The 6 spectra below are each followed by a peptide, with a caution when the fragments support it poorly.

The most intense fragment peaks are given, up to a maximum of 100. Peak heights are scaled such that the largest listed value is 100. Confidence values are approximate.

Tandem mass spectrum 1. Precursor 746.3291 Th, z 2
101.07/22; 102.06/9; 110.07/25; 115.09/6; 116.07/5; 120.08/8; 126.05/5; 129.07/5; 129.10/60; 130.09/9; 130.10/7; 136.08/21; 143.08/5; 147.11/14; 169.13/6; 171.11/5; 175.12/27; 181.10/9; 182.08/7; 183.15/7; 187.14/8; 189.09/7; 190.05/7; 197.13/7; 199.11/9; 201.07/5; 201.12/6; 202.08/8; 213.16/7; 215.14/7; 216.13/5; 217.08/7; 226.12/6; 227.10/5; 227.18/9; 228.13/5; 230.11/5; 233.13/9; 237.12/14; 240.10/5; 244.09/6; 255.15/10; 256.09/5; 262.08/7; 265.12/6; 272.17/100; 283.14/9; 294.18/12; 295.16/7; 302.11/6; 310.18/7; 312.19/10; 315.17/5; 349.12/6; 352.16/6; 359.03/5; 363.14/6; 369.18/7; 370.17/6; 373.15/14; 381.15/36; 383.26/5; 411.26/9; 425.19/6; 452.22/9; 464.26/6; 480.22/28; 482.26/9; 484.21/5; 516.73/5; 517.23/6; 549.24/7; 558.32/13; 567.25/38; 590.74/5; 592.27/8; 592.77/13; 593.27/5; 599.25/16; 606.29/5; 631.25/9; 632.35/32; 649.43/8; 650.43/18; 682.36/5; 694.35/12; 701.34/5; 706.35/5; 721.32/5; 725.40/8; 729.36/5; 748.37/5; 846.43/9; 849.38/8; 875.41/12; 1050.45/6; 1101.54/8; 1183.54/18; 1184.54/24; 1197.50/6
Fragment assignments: 182.08 (y1 +Y) | 295.16 (y2 +L) | 244.09 (b2 +DQ) | 381.15 (b3 +H) | 480.22 (b4 +V) | 567.25 (b5 +S) | 721.32 (b7 +PG) | 849.38 (b8 +Q) | 425.19 (b8(2+)) | 1050.45 (b10 +SN) | 1197.50 (b11 +M(ox)) | 599.25 (b11(2+)) | 363.14 (b3-H2O) | 549.24 (b5-H2O) | 352.16 (b7-H2O(2+)) | 516.73 (b10-H2O(2+)) | 590.74 (b11-NH3(2+)) | 452.22 (a4) | 283.14 (int(PGQ)) | 349.12 (int(SNM(ox))) | 370.17 (int(SPGQ)) | 484.21 (int(PGQSN)) | 631.25 (int(PGQSNM(ox))) | 101.07 (imm(Q)) | 110.07 (imm(H)) | 136.08 (imm(Y)) | 517.23 (b10-H2O(2+) isotope)
Ranked matches:
1) DQHVSPGQSNM(ox)LY | 0.99
Modifications: oxidation on M11; Bond coverage: 9 of 12; Precursor neutral mass: 1490.644 Da; Peptide ends: one end was not made by the enzyme

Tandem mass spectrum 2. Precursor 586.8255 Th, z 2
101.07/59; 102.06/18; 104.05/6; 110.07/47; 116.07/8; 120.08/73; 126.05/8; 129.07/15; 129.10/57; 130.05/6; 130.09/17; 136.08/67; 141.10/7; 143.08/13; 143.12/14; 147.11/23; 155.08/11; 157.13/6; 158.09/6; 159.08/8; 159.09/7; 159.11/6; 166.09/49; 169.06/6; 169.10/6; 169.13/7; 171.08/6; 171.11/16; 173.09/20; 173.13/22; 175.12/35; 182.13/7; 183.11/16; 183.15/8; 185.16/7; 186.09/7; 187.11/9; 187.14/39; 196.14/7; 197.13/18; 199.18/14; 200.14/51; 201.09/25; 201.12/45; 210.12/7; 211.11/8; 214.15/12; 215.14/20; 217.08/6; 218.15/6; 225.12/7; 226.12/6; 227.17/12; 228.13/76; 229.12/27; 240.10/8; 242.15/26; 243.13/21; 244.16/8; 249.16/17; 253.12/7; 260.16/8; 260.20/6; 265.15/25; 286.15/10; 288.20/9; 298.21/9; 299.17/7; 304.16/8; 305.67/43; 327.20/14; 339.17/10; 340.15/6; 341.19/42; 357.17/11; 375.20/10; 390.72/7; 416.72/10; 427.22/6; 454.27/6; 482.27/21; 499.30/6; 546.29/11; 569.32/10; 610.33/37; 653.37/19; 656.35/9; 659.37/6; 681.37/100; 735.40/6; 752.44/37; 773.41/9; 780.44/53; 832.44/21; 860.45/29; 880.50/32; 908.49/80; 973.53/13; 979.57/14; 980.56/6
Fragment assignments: 166.09 (y1 +F) | 265.15 (y2 +V) | 286.15 (b2 +RE) | 482.27 (b4 +PV) | 610.33 (b5 +Q) | 305.67 (b5(2+)) | 681.37 (b6 +A) | 341.19 (b6(2+)) | 780.44 (b7 +V) | 390.72 (b7(2+)) | 908.49 (b8 +Q) | 375.20 (y3-H2O) | 546.29 (y5-NH3) | 773.41 (y7-NH3) | 454.27 (a4) | 653.37 (a6) | 752.44 (a7) | 880.50 (a8) | 299.17 (int(VQA)) | 327.20 (int(VQV)) | 101.07 (imm(Q)) | 102.06 (imm(E)) | 120.08 (imm(F))
Ranked matches:
1) REPVQAVQVF | 0.99
Modifications: none; Bond coverage: 7 of 9; Precursor neutral mass: 1171.636 Da; Peptide ends: one end was not made by the enzyme

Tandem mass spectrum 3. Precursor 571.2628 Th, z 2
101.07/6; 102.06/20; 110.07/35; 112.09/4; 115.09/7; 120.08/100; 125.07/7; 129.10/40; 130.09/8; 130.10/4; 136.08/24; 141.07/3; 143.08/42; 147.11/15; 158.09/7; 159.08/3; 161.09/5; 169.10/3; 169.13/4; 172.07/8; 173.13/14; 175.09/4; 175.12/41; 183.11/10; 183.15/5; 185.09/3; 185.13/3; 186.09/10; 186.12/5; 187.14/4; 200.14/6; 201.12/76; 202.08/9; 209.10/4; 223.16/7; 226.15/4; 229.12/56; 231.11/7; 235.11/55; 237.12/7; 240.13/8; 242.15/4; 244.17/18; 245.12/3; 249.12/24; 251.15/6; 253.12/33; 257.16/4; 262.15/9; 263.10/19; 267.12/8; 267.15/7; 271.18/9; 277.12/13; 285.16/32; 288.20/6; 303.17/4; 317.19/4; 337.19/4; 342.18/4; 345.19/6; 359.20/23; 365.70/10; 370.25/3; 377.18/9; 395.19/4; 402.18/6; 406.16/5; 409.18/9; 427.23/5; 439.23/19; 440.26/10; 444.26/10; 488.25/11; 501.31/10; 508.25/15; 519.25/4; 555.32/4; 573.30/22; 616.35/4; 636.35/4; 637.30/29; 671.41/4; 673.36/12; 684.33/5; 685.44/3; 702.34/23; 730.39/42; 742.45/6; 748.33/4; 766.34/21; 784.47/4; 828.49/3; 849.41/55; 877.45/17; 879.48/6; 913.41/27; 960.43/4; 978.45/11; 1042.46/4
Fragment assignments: 175.12 (y1 +R) | 262.15 (y2 +S) | 508.25 (y4 +VM(ox)) | 637.30 (y5 +E) | 766.34 (y6 +E) | 913.41 (y7 +F) | 1042.46 (y8 +E) | 229.12 (b2 +VE) | 158.09 (y1-NH3) | 245.12 (y2-NH3) | 345.19 (y3-CH4SO) | 444.26 (y4-CH4SO) | 573.30 (y5-CH4SO) | 702.34 (y6-CH4SO) | 748.33 (y6-H2O) | 849.41 (y7-CH4SO) | 978.45 (y8-CH4SO) | 201.12 (a2) | 406.16 (int(EFE)) | 102.06 (imm(E)) | 112.09 (imm(R-NH3)) | 120.08 (imm(F))
Ranked matches:
1) VEFEEVM(ox)SR | 0.99
Modifications: oxidation on M7; Bond coverage: 7 of 8; Precursor neutral mass: 1140.511 Da; Peptide ends: one end was not made by the enzyme

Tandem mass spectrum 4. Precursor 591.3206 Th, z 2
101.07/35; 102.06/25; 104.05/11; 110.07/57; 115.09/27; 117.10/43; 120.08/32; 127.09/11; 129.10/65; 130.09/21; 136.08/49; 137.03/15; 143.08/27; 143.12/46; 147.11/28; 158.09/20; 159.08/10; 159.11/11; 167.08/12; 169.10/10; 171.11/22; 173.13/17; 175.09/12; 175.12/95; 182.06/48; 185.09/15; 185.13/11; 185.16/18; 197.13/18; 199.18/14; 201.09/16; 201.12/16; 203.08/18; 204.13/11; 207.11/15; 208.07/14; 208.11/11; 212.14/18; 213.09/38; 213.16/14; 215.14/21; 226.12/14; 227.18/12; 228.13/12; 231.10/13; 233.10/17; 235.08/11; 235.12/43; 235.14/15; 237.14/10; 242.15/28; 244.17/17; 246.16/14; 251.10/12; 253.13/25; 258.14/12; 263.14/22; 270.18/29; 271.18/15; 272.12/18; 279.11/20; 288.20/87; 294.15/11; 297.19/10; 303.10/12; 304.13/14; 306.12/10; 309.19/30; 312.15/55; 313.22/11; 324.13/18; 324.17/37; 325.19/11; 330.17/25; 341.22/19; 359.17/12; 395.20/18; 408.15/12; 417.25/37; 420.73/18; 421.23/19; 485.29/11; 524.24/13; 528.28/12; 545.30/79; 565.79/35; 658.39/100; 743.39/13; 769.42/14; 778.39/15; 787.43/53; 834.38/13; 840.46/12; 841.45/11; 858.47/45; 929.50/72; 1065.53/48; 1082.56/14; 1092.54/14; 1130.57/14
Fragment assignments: 175.12 (y1 +R) | 288.20 (y2 +L) | 417.25 (y3 +E) | 545.30 (y4 +Q) | 658.39 (y5 +L) | 787.43 (y6 +E) | 858.47 (y7 +A) | 929.50 (y8 +A) | 1082.56 (y9 +H(ox)) | 253.13 (b2 +VH(ox)) | 324.17 (b3 +A) | 395.20 (b4 +A) | 524.24 (b5 +E) | 158.09 (y1-NH3) | 271.18 (y2-NH3) | 528.28 (y4-NH3) | 769.42 (y6-H2O) | 840.46 (y7-H2O) | 841.45 (y7-NH3) | 421.23 (y7-NH3(2+)) | 1065.53 (y9-NH3) | 235.12 (b2-H2O) | 272.12 (int(AAE)) | 101.07 (imm(Q)) | 102.06 (imm(E)) | 110.07 (imm(H))
Ranked matches:
1) VH(ox)AAELQELR | 0.90
Modifications: oxidation on H2; Bond coverage: 9 of 9; Precursor neutral mass: 1180.627 Da

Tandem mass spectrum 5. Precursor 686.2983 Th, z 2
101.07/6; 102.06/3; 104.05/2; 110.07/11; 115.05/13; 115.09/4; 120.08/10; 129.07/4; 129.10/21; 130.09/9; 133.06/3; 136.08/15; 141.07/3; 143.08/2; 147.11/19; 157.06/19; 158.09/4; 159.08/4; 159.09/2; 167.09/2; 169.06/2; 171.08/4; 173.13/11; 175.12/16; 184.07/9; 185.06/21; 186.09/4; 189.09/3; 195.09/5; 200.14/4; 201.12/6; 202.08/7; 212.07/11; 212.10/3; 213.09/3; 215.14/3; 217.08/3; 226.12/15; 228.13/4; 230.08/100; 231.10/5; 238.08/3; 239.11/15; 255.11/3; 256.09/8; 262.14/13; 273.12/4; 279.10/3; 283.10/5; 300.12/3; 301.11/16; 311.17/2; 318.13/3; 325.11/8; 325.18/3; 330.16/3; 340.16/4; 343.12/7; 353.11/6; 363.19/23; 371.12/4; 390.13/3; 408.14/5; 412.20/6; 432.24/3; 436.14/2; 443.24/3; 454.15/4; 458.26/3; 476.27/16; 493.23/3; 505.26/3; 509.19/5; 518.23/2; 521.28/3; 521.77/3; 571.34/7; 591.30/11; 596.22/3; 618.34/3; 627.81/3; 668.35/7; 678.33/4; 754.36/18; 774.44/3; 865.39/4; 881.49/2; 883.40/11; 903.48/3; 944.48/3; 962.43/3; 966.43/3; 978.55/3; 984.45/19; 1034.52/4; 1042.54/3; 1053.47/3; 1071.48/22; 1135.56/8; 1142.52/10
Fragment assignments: 147.11 (y1 +K) | 262.14 (y2 +D) | 363.19 (y3 +T) | 476.27 (y4 +L) | 591.30 (y5 +D) | 754.36 (y6 +Y) | 883.40 (y7 +E) | 984.45 (y8 +T) | 1071.48 (y9 +S) | 1142.52 (y10 +A) | 230.08 (b2 +NN(deam)) | 301.11 (b3 +A) | 129.10 (y1-H2O) | 130.09 (y1-NH3) | 458.26 (y4-H2O) | 865.39 (y7-H2O) | 966.43 (y8-H2O) | 1053.47 (y9-H2O) | 212.07 (b2-H2O) | 283.10 (b3-H2O) | 371.12 (b4-NH3) | 202.08 (a2) | 273.12 (a3) | 141.07 (int(AS-H2O)) | 159.08 (int(AS)) | 171.08 (int(ST-H2O)) | 189.09 (int(ST)) | 213.09 (int(TE-H2O)) | 215.14 (int(LT)) | 217.08 (int(TD)) | 231.10 (int(TE)) | 279.10 (int(YD)) | 300.12 (int(STE-H2O)) | 318.13 (int(STE)) | 330.16 (int(DLT)) | 390.13 (int(EYD-H2O)) | 408.14 (int(EYD)) | 493.23 (int(YDLT)) | 509.19 (int(TEYD)) | 102.06 (imm(E)) | 136.08 (imm(Y))
Ranked matches:
1) NN(deam)ASTEYDLTDK | 0.55
2) N(deam)NASTEYDLTDK | 0.40
The peaks do not settle the modification site.
Precursor neutral mass: 1370.582 Da

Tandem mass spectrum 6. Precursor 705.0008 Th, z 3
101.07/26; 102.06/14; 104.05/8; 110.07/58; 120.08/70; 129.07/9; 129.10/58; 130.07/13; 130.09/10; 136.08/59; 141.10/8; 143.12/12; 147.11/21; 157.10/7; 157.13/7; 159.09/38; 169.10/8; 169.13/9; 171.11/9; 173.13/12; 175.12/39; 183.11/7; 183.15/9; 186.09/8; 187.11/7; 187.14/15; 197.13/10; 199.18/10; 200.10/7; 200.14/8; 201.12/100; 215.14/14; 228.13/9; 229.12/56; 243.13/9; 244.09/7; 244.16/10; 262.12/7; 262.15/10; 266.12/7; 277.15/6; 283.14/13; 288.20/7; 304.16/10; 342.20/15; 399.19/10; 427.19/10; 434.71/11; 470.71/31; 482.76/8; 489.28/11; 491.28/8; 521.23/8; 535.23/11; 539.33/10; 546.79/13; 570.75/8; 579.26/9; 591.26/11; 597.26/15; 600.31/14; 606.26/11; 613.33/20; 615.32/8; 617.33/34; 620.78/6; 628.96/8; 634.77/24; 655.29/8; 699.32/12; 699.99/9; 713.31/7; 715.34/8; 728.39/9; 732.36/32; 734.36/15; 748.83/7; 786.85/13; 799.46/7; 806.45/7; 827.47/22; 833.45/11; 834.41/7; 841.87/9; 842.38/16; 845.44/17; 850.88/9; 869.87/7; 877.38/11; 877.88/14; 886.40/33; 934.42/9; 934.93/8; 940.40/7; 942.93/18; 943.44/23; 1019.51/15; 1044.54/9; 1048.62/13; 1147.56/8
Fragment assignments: 175.12 (y1 +R) | 262.15 (y2 +S) | 489.28 (y4 +NI) | 617.33 (y5 +Q) | 732.36 (y6 +D) | 845.44 (y7 +L) | 1044.54 (y9 +AQ) | 713.31 (y12(2+) +VD(ca)E) | 786.85 (y13(2+) +F) | 850.88 (y14(2+) +Q) | 886.40 (y15(2+) +A) | 942.93 (y16(2+) +L) | 628.96 (y16(3+)) | 229.12 (b2 +DL) | 342.20 (b3 +L) | 940.40 (b8) | 600.31 (y5-NH3) | 715.34 (y6-NH3) | 841.87 (y14-H2O(2+)) | 877.38 (y15-H2O(2+)) | 877.88 (y15-NH3(2+)) | 934.42 (y16-NH3(2+)) | 201.12 (a2) | 699.32 (precursor-NH3(3+)) | 101.07 (imm(Q)) | 102.06 (imm(E)) | 120.08 (imm(F)) | 842.38 (y14-H2O(2+) isotope) | 943.44 (y16(2+) isotope)
Ranked matches:
1) DLLAQFVDEAQLDQNISR plus a calcium ion in place of two protons (+37.947 Da), site not determined | 0.90
Precursor neutral mass: 2111.981 Da

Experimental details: Sampled organism(s): Drosophila melanogaster. The protease here was trypsin. Mass spectrometer: Q Exactive. Fragmentation method: HCD.